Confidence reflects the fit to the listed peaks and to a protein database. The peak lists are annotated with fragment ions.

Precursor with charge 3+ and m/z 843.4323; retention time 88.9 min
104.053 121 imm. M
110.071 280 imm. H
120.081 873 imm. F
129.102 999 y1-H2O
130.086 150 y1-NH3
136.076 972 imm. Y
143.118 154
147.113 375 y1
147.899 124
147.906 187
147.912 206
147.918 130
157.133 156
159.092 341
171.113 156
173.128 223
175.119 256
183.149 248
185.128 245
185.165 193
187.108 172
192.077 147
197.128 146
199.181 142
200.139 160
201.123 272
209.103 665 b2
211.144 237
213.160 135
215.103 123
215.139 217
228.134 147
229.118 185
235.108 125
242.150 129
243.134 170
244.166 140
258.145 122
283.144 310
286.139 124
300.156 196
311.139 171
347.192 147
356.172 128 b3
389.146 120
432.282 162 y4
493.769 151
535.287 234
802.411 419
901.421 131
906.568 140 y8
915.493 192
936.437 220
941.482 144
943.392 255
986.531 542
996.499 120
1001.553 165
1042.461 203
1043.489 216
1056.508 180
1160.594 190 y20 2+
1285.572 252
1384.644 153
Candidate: AHFAEYKLEETDGMTLFIALTK [0.60]
Neutral mass: 2527.275 Da

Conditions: The study covers Sulfurospirillum multivorans and Sulfurospirillum cavolei NBRC 109482. Sample details: material: cells; extract: crude extract, short SDS gel cleanup. Digestion enzyme: trypsin. Fragmentation: HCD; instrument: Orbitrap Fusion.